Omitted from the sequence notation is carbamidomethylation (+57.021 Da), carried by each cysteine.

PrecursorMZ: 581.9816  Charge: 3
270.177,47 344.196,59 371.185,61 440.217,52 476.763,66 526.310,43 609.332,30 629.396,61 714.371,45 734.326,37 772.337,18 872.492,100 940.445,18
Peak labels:
m/z 629.396: y7+
m/z 872.492: y10+
m/z 344.196: b3+
m/z 714.371: b7+
Best hit: VMLVAAEASGDALGAGLAK (low)

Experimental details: The specimen is from Caulobacter vibrioides NA1000. The sample: strain: NA1000; material: whole cells. Digestion of the proteins employed trypsin. The mass spectrometer was timsTOF Pro.